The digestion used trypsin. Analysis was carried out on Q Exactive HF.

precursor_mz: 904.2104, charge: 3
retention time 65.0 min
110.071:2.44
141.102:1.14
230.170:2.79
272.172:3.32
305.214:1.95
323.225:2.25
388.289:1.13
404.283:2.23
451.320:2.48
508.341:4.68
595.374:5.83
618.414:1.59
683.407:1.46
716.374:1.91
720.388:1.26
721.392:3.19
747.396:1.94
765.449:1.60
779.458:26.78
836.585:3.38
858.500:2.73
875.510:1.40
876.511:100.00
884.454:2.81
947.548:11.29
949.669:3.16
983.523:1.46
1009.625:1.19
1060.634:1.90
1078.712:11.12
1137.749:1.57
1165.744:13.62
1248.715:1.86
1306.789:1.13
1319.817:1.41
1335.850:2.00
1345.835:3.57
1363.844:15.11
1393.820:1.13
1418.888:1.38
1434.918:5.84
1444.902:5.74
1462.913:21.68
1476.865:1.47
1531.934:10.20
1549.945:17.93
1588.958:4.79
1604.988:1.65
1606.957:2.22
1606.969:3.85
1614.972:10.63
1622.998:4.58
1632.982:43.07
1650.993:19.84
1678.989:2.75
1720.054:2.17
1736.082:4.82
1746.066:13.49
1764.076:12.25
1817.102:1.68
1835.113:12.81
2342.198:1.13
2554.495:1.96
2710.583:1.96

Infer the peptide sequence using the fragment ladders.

The precursor at m/z 904.2104, charge 3+, has a neutral mass of 2709.609 Da.

y series, C-terminal end first, starting from the mass of water plus a proton (19.018):
y1 451.320: +432.302 = K(+304.21)
y2 508.341: +57.021 = G
y3 595.374: +87.033 = S
y5 779.458: +184.084 = possibly P + S (order not shown)
y6 876.511: +97.053 = P
y7 947.548: +71.037 = A
y8 1060.634: +113.086 = L/I
y10 1248.715: +188.081 = possibly G + M, or S + T (order not shown)
MH+ exceeds the last y ion by 1461.90, corresponding to an unresolved gap

b fragments, read from the N-terminus, starting with one proton (1.007):
b1 404.283: +403.276 = V with the terminal +304.21
b2 836.585: +432.302 = K(+304.21)
b3 949.669: +113.084 = L/I
b4 1078.712: +129.043 = E
b5 1165.744: +87.032 = S
b7 1363.844: +198.100 = possibly P + T (order not shown)
b8 1462.913: +99.069 = V
b9 1549.945: +87.032 = S
b10 1650.993: +101.048 = T
b11 1764.076: +113.083 = L/I
b12 1835.113: +71.037 = A

The steps fix (+304.21)-VK(+304.21)LES[gap 198.100]VSTLAP[gap 184.084]SGK(+304.21), where a mass stands for residues that they leave open. I and L are not distinguished.

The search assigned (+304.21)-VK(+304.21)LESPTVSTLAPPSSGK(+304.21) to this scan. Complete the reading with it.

198.100 = PT (calculated 198.100)
184.084 = PS (calculated 184.085)
Total: 2709.610 Da calculated, 2709.609 Da from the precursor.

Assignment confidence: 99%
Fragment ions: tag ion (305.21), b1 (404.28), y1 (451.32), y2 (508.34), y3 (595.37), y5 (779.46), b2 (836.59), y6-H2O (858.50), y6 (876.51), y7 (947.55), b3 (949.67), y8 (1060.63), b4 (1078.71), a5 (1137.75), b5 (1165.74), y10 (1248.72), a7 (1335.85), b7-H2O (1345.84), b7 (1363.84), a8 (1434.92), b8-H2O (1444.90), b8 (1462.91), b9-H2O (1531.93), b9 (1549.95), a10 (1623.00), b10-H2O (1632.98), b10 (1650.99), a11 (1736.08), b11-H2O (1746.07), b11 (1764.08), b12-H2O (1817.10), b12 (1835.11)